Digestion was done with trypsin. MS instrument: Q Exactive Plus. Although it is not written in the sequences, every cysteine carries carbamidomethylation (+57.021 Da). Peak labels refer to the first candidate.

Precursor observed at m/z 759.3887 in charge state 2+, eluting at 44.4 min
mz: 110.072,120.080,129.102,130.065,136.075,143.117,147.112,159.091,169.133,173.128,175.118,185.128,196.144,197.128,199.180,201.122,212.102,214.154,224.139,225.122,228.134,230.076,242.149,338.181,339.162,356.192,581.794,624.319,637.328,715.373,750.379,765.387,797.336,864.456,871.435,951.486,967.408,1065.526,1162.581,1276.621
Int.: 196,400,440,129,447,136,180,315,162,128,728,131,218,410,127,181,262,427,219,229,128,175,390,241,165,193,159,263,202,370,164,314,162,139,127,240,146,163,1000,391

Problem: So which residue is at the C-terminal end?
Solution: Arginine, written R.

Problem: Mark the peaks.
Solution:
m/z 175.118: y1 +R
m/z 637.328: y5
m/z 765.387: y6 +Q
m/z 864.456: y7 +V
m/z 951.486: y8 +S
m/z 1065.526: y9 +N
m/z 1162.581: y10 +P
m/z 581.794: y10^2
m/z 1276.621: y11 +N
m/z 242.149: b2 +QL
m/z 356.192: b3 +N
m/z 224.139: b2-H2O
m/z 225.122: b2-NH3
m/z 338.181: b3-H2O
m/z 339.162: b3-NH3
m/z 214.154: a2
m/z 750.379: precursor-H2O^2
m/z 212.102: internal-NP
m/z 228.134: internal-LN
m/z 120.080: imm(F)

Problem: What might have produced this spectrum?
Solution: QLNPNSVQTFVDR
How sure: 99%

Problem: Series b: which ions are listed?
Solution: b2 and b3.

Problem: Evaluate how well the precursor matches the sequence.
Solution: From the calculated m/z, 759.3890, an error of -0.4 ppm follows.

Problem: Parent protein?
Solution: Uncharacterized protein (PHATRDRAFT_49539, B7GAY5), residues 128 to 140.